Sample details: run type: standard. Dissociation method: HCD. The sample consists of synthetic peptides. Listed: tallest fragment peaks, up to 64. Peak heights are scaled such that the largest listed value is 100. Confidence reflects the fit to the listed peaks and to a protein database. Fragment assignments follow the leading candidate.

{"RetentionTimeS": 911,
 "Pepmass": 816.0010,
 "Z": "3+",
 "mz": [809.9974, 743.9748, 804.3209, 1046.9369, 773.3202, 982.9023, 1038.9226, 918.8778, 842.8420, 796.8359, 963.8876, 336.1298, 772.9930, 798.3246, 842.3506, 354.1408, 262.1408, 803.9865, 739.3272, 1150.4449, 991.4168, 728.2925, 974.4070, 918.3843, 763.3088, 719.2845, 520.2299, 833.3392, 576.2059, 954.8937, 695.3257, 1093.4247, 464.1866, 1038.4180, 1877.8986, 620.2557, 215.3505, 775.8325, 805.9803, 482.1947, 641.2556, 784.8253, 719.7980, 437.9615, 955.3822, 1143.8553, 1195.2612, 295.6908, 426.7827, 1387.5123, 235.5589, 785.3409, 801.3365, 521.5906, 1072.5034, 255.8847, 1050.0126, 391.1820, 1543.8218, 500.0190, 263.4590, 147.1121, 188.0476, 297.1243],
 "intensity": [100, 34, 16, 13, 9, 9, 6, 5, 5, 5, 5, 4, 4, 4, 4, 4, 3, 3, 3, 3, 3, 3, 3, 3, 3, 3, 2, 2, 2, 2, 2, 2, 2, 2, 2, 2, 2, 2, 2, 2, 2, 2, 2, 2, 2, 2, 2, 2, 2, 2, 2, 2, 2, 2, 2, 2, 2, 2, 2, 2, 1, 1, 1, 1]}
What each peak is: 147.1121 is y1, 262.1408 is y2, 297.1243 is b5-H2O^2, 336.1298 is b3-H2O, 354.1408 is b3, 391.1820 is y3, 464.1866 is b4-H2O, 482.1947 is b4, 520.2299 is y4, 620.2557 is b10^2, 719.2845 is b12-H2O^2, 728.2925 is b12^2, 739.3272 is y12^2, 743.9748 is y18^3, 763.3088 is y6, 775.8325 is b13-H2O^2, 784.8253 is b13^2, 796.8359 is y13^2, 809.9974 is precursor-H2O^3, 833.3392 is b14-H2O^2, 842.3506 is b14^2, 918.3843 is y15^2, 918.8778 is y15^2+i, 954.8937 is b16-H2O^2, 955.3822 is b16-NH3^2, 963.8876 is b16^2, 974.4070 is y8-NH3, 982.9023 is y16^2, 991.4168 is y8, 1038.4180 is y17-NH3^2, 1046.9369 is y17^2, 1150.4449 is b19^2
Proposed peptide: ESHQENEDRNSELDQDEEDK [0.99]
Formula: C94H144N30O47 | Precursor mass error: +0.5 ppm | Bond coverage: 14 of 19 | Observed mass: 2444.981 Da | Residues the ladder does not order: E1-S2, N6-E7, R9-N10, S11-E12, Q15-D16